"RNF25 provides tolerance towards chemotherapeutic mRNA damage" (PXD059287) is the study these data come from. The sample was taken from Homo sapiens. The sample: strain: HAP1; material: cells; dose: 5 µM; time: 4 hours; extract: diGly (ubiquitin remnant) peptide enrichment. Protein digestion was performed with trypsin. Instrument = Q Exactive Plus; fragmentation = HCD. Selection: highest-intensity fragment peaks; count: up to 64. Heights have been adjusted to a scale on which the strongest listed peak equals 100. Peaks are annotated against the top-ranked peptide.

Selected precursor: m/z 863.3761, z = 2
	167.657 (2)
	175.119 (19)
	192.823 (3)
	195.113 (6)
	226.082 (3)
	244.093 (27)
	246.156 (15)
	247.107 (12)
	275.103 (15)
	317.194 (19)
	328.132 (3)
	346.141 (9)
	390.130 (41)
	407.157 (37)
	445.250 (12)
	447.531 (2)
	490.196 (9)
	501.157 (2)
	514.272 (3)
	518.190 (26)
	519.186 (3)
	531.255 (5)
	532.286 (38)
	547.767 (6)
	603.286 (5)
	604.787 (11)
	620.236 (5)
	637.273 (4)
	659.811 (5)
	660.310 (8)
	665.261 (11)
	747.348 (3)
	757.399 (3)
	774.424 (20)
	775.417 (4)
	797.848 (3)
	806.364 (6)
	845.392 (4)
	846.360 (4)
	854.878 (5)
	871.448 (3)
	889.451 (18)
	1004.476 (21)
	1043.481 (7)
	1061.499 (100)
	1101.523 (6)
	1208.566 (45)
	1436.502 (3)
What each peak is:
* 175.12 = y(1)
* 244.09 = internal-DQ
* 246.16 = y(2)
* 247.11 = a(2)
* 275.10 = b(2)
* 317.19 = y(3)
* 390.13 = b(3)
* 407.16 = internal-YDQ
* 445.25 = y(4)
* 490.20 = a(4)
* 501.16 = b(4)-NH3
* 514.27 = y(5)-H2O
* 518.19 = b(4)
* 531.26 = y(9)++
* 532.29 = y(5)
* 604.79 = y(10)++
* 659.81 = y(11)-H2O++
* 660.31 = y(11)-NH3++
* 665.26 = b(5)
* 757.40 = y(6)-NH3
* 774.42 = y(6)
* 871.45 = y(7)-H2O
* 889.45 = y(7)
* 1004.48 = y(8)
* 1043.48 = y(9)-H2O
* 1061.50 = y(9)
* 1208.57 = y(10)
Sequence: (pyro)-QYDQFGDDK(gg)SQAAR (very high)
Modified residues: cyclisation to pyroglutamate on the N-terminus and a diglycine remnant of ubiquitin on K9
Formula: C72H104N22O28
Calculated monoisotopic mass: 1724.7390 Da
Intensity explained: 86%
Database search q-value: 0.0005
Observed mass: 1724.738 Da